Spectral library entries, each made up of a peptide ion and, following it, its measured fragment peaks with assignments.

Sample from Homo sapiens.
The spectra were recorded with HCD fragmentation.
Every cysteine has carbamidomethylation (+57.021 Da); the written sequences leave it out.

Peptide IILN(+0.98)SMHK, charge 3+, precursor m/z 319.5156
1) 110.073   19 imm H
2) 110.843   3
3) 120.083   1
4) 129.104   13 y1-H2O+
5) 130.088   6 y1-NH3+
6) 132.104   1
7) 134.995   1
8) 136.077   2
9) 147.114   7 y1+
10) 155.891   1
11) 156.068   1
12) 156.078   12
13) 164.084   4
14) 175.121   2
15) 199.183   100 a2+
16) 199.201   4
17) 227.178   14 b2+
18) 227.196   2
19) 229.122   2 int. LN(+0.98)
20) 234.044   1
21) 248.153   2
22) 262.114   2
23) 266.164   20 y2-H2O+
24) 269.109   7 int. MH
25) 284.175   19 y2+
26) 338.133   3 int. SMH-H2O
27) 356.143   3 int. SMH
28) 374.156   3
29) 407.408   2
30) 415.216   7 y3+
31) 416.295   2
32) 443.175   9
33) 443.369   8
34) 471.170   19 int. N(+0.98)SMH
35) 484.242   3 y4-H2O+
36) 487.341   3
37) 489.181   10
38) 502.250   26 y4+
39) 504.244   2
40) 582.242   3
41) 584.252   3
42) 599.266   18 y5-H2O+
43) 600.258   11
44) 602.273   2
45) 617.277   77 y5+
46) 730.364   10 y6+
Certainty: firm, 99%